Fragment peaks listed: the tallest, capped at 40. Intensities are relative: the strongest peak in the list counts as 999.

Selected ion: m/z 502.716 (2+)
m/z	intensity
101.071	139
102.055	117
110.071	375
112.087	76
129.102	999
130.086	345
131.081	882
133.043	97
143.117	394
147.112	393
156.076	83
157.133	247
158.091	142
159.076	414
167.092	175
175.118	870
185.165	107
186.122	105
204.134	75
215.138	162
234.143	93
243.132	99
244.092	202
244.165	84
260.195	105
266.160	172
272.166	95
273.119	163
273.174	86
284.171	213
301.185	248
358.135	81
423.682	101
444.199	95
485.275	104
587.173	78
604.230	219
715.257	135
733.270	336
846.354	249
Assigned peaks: 102.055 = immonium E; 110.071 = immonium H; 129.102 = y1-H2O+; 130.086 = y1-NH3+; 131.081 = a2+; 133.043 = immonium C(cam); 147.112 = y1+; 159.076 = b2+; 215.138 = int LE-CO; 243.132 = int LE; 244.165 = a3+; 266.160 = y2-H2O+; 284.171 = y2+; 358.135 = y5-H2O++; 423.682 = y6++; 444.199 = y3+; 604.230 = y4+; 715.257 = y5-H2O+; 733.270 = y5+; 846.354 = y6+
Matches:
  SALEC[Carbamidomethyl]C[Carbamidomethyl]HK, high, 99%
PTMs: carbamidomethylation on C5 and carbamidomethylation on C6
Molecular formula: C39H65N13O14S2
Calculated monoisotopic mass: 1003.4215 Da
Cleavages seen: 6 of 7
Order not fixed by the main ion series: S1-A2

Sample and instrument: Proteins were subjected to digestion with trypsin. Fragment spectra were generated by HCD and measured on Q Exactive HF.